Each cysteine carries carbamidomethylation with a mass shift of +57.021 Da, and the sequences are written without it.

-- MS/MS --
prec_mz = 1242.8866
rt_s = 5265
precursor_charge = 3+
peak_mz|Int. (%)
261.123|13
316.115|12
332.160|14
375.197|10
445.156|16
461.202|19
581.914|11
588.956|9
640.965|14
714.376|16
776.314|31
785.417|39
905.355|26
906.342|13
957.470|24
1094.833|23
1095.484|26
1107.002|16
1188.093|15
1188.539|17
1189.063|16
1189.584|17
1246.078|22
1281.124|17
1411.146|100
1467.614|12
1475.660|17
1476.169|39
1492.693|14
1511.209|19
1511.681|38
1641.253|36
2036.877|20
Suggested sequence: AEDEPYAEPYADYGGLQEHVYEEIGDAPELEAR picked at isotope +1
Posterior probability: 0.75
Could also be: something else 0.25
Measured neutral mass: 3725.638 Da (M+1 peak)
Peak labels:
mz,ion
261.12,internal-PY
316.12,b3
332.16,internal-PYA
375.20,y3
445.16,b4
461.20,internal-EPYA
714.38,y6
776.31,b7
785.42,y7
905.36,b8
957.47,y9
1411.15,y25 2+
1475.66,y26 2+
1476.17,y26 2+ isotope
1511.21,y27 2+
1641.25,y29 2+

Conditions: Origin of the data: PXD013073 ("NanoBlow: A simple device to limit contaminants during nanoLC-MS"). Sample: Mus musculus. Recorded for this sample: material: brain tryptic digest; dose: 100 ng peptide injected. Protein digestion was performed with trypsin. Fragment spectra were generated by HCD and measured on Q Exactive.